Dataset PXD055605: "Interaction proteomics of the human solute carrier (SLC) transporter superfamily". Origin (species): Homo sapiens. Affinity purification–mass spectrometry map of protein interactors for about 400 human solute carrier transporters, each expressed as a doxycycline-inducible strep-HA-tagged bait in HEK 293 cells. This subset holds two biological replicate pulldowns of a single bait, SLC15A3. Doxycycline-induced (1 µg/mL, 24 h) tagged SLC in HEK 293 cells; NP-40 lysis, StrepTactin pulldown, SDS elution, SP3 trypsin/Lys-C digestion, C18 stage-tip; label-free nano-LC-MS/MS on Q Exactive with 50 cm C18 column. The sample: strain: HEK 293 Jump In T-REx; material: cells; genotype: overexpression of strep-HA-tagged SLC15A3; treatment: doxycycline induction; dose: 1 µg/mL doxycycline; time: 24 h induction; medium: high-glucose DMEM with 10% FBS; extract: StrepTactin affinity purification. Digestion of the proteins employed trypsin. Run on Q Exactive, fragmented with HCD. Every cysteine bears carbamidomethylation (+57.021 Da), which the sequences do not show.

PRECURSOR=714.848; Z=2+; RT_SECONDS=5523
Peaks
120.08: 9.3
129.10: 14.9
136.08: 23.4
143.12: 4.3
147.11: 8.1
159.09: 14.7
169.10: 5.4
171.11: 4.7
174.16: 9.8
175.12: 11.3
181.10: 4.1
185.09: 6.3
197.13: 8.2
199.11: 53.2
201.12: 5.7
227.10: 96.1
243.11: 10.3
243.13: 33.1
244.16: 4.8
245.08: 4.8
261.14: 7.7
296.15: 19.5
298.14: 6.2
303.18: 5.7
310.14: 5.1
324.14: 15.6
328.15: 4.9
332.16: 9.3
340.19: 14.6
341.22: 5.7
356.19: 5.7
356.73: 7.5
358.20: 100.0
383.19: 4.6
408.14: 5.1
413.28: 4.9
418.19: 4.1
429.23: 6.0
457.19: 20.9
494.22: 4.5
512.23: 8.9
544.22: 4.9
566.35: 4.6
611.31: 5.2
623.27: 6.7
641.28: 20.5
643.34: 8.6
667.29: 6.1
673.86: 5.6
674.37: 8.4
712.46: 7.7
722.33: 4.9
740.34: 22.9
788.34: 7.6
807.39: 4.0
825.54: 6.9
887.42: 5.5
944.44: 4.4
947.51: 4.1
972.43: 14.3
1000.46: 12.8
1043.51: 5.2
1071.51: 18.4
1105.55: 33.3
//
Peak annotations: y2 at 261.14; y3 at 358.20; y4 at 429.23; b2 at 197.13; b6 at 611.31; b7 at 740.34; b9 at 1000.46; b10 at 1071.51; y2-H2O at 243.13; y3-H2O at 340.19; b7-H2O at 722.33; a10 at 1043.51; APE internal at 298.14; PTE-H2O internal at 310.14; PTE internal at 328.15; PYA internal at 332.16; PTEE internal at 457.19; PSPTE internal at 512.23; PSPTEE internal at 641.28; Imm-Y at 136.08
Suggested sequence: VPSPTEEPYAPEL [secure]
Modifications: none
Intensity explained: 41%
Backbone bonds with an ion: 6 of 12
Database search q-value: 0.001
Measured neutral mass: 1427.681 Da